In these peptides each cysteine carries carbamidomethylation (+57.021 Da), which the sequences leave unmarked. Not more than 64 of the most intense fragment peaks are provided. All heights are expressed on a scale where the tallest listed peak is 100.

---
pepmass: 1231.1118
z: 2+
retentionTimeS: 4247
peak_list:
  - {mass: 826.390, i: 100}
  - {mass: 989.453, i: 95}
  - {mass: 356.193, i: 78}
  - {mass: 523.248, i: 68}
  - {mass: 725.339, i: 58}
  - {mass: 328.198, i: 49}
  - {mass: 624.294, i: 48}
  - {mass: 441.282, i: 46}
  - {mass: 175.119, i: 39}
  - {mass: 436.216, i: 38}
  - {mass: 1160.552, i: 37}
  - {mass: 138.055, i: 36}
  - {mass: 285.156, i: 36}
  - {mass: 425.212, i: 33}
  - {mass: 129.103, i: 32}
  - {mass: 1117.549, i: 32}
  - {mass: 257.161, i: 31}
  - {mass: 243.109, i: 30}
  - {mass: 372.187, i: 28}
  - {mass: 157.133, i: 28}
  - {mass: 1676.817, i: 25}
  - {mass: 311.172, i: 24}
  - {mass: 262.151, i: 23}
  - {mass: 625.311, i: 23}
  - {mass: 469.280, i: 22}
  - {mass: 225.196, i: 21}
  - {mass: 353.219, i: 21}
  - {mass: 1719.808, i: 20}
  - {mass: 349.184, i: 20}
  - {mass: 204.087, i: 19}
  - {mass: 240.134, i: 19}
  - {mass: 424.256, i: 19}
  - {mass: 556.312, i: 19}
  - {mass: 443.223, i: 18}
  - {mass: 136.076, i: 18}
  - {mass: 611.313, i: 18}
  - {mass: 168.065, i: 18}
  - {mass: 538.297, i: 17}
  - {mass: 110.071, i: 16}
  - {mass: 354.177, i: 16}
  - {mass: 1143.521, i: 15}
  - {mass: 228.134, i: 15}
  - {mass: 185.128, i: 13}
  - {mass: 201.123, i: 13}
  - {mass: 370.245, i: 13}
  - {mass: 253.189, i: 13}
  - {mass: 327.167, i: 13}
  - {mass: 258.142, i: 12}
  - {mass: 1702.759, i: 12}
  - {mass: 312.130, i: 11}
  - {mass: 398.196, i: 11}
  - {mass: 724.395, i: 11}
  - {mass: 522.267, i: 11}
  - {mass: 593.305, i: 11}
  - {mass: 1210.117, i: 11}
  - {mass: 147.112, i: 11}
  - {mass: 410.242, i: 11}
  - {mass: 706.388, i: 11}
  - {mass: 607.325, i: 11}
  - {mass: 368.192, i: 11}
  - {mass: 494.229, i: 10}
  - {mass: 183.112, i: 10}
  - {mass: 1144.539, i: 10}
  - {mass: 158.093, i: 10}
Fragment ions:
mz,ion
175.12,y1
262.15,y2
349.18,y3
436.22,y4
523.25,y5
624.29,y6
725.34,y7
826.39,y8
989.45,y9
1160.55,y10
1719.81,y17
185.13,b2
356.19,b5
469.28,b6
556.31,b7
158.09,y1-NH3
1143.52,y10-NH3
538.30,b7-H2O
724.40,b9-H2O
157.13,a2
328.20,a5
441.28,a6
183.11,int(LS-H2O)
201.12,int(LS)
228.13,int(IGG)
285.16,int(IGGG)
136.08,immonium Y
Suggested sequence: AIGGGLSSVGGGSSTIK(+43.01)YTTTSSSSR (0.99)
Chemical formula: C100H169N31O41
Monoisotopic mass: 2460.2092 Da
Explained intensity: 58%
Cleavages seen: 15 of 25
Measured neutral mass: 2460.209 Da
Order not shown by the fragments: A1-I2, S8-V9, G10-I16

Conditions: The origin of the sample is Homo sapiens. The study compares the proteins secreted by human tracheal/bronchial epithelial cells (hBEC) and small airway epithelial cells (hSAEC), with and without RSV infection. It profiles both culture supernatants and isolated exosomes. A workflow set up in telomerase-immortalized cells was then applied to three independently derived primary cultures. Protein digestion was performed with trypsin. Precursors were fragmented using HCD.